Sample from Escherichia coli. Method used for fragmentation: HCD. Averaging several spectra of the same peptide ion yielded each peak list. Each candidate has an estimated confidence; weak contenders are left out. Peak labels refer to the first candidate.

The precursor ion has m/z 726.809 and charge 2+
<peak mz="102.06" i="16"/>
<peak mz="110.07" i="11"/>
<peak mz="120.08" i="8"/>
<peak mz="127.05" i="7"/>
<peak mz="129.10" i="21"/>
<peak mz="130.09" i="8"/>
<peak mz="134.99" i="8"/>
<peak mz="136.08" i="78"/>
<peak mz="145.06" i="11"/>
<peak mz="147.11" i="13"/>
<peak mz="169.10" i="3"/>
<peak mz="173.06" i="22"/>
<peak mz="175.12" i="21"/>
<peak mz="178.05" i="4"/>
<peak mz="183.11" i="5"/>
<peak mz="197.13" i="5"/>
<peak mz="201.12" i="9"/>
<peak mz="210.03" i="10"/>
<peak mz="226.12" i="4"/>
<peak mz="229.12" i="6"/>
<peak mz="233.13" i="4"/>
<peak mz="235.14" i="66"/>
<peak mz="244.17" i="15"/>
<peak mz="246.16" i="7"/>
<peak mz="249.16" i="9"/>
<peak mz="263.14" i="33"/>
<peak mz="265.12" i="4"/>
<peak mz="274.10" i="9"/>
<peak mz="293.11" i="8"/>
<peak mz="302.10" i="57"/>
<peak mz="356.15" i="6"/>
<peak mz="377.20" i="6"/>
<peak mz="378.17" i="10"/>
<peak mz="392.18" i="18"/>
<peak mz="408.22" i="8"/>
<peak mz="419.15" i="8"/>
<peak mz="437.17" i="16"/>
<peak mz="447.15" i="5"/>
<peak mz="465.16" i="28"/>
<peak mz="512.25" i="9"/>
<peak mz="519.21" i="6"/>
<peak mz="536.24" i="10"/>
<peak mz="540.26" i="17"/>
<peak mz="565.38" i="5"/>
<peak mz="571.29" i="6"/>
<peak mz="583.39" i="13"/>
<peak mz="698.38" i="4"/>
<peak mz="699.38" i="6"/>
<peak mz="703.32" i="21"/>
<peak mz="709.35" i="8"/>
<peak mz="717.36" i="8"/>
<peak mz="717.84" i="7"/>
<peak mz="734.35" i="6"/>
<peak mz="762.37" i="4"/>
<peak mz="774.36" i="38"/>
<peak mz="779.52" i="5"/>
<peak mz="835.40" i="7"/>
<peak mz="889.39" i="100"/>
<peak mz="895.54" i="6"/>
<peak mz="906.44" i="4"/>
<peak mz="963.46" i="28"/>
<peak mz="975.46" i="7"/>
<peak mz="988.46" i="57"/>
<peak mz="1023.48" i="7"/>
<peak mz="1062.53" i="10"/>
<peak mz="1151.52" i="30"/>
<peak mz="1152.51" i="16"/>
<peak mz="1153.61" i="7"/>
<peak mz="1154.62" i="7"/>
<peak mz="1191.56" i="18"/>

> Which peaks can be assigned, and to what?
y1+ +R 175.12
y2+ +A 246.16
y3+ +M 377.20
y4+ +Y 540.26
y5+ +Y 703.32
y6+ +A 774.36
y7+ +D 889.39
y8+ +V 988.46
y9+ +Y 1151.52
b2+ +N(deam)G 173.06
b3+ +E 302.10
b4+ +Y 465.16
b4-H2O+ 447.15
a2+ 145.06
a3+ 274.10
a4+ 437.17
int YV-CO 235.14
int YV 263.14
int EY-CO 265.12
int EY 293.11
int YVD 378.17
int EYV 392.18
imm(E) 102.06
imm(Y) 136.08
y9+ M+1 1152.51

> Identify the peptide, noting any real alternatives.
N(deam)GEYVDAYYMAR
Probability correct: 0.99

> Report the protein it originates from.
L-amino acid N-acetyltransferase AaaT (aaaT, P46854), residues 149 to 160.